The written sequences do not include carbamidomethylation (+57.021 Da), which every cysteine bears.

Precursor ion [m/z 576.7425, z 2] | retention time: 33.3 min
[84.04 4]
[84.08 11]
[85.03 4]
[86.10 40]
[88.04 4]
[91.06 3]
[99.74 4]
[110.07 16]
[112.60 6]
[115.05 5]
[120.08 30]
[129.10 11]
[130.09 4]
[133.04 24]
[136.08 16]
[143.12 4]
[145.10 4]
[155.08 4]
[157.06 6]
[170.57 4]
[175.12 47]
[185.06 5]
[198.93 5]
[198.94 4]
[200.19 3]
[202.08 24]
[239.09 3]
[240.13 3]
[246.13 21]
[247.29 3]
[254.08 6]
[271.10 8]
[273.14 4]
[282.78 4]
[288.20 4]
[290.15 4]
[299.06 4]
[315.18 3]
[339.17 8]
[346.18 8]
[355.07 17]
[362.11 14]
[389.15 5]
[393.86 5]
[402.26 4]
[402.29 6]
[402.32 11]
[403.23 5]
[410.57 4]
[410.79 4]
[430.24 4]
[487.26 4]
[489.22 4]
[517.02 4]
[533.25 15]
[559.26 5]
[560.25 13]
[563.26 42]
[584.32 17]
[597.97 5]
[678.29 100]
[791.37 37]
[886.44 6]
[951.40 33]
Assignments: 86.10 is imm L/I | 88.04 is imm D | 133.04 is imm C(cam) | 175.12 is y1 | 185.06 is b2-NH3 | 202.08 is b2 | 290.15 is y2 | 362.11 is b3 | 389.15 is int. CID | 403.23 is y3 | 563.26 is y4 | 678.29 is y5 | 791.37 is y6 | 951.40 is y7
Possible identities:
  SNCIDCLDR	0.99
Molecular formula: C43H73N15O18S2; Theoretical neutral mass: 1151.4699 Da; Backbone bonds with an ion: 7 of 8; Stretches of unproven order: S1-N2

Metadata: The sample material stems from Schistosoma mansoni. Recorded for this sample: material: esophageal fragment of adult worm; time: adult, 45 days after mouse infection. Protease for the digest: trypsin. The instrument in this experiment was Q Exactive HF.